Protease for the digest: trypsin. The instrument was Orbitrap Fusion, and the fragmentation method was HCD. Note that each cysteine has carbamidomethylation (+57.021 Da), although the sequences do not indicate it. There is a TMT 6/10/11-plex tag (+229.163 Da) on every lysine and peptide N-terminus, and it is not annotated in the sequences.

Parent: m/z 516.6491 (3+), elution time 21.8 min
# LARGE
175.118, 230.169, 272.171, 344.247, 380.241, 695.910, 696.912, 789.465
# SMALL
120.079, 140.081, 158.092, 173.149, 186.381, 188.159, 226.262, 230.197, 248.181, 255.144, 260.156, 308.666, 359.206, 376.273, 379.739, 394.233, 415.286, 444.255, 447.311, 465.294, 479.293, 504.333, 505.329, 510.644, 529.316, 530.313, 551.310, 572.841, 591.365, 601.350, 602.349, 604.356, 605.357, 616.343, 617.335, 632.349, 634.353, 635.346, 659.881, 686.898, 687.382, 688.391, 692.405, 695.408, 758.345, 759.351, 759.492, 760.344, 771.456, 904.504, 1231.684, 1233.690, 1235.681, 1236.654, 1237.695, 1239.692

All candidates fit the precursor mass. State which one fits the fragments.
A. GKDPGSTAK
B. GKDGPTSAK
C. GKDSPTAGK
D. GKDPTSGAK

GKDPTSGAK, candidate D. Matched b and y ions per candidate: 7 for A, 6 for B, 5 for C and 9 for D.

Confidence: 0.99
Fragment annotation:
- 230.17: whole tag
- 376.27: y1+
- 380.24: b3++
- 447.31: y2+
- 479.29: b5++
- 504.33: y3+
- 510.64: precursor-H2O+++
- 551.31: b7++
- 591.37: y4+
- 692.41: y5+
- 771.46: y6-H2O+
- 789.47: y6+